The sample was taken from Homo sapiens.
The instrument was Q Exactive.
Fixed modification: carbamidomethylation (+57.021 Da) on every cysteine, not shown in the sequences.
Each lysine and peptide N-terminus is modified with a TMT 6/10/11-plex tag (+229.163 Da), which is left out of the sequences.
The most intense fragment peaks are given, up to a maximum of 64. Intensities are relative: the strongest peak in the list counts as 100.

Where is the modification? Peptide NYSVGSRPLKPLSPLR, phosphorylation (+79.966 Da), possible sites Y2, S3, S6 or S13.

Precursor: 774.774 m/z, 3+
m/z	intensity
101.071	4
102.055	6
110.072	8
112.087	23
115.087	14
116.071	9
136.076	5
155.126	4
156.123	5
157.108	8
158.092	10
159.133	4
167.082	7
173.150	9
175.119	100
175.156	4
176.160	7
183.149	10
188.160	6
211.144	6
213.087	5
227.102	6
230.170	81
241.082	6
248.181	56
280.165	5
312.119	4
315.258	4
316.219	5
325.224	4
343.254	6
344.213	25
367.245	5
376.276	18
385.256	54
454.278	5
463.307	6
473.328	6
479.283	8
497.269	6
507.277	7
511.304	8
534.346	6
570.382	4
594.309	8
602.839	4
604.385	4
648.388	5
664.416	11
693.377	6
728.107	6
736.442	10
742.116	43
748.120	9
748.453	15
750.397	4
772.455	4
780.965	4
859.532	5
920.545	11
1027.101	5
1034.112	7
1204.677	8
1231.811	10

Result: site S13, NYSVGSRPLKPLS[+79.9663]PLR. Judged by b(7)++ at 497.269 and b(10)++ at 780.965, the fit is to S13 and not to S6. Putting the modification on S13 matches b(7)++ at 497.269, b(3) at 594.309 and b(4) at 693.377; putting it on S3 does not. Ion evidence (b(7)++ at 497.269, b(2) at 507.277 and b(3) at 594.309) fits S13, not Y2.

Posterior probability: 0.99
Ion assignments: {"immonium R-NH3": 112.09, "immonium Y": 136.08, "y(1)-H2O": 157.11, "y(1)-NH3": 158.09, "y(1)": 175.12, "int(PL-CO)": 183.15, "int(PL)": 211.14, "cleaved tag": 230.17, "a(1)": 316.22, "b(1)": 344.21, "y(3)-H2O": 367.25, "y(3)": 385.26, "y(4)-H3PO4": 454.28, "a(2)": 479.28, "b(7)++": 497.27, "b(2)": 507.28, "b(3)": 594.31, "y(6)-H3PO4": 664.42, "b(4)": 693.38, "precursor-H3PO4+++": 742.12, "b(5)": 750.40, "b(10)-NH3++": 772.46, "b(10)++": 780.97, "y(14)-H3PO4++": 859.53, "b(13)-H3PO4++": 920.55, "y(9)-H3PO4": 1231.81}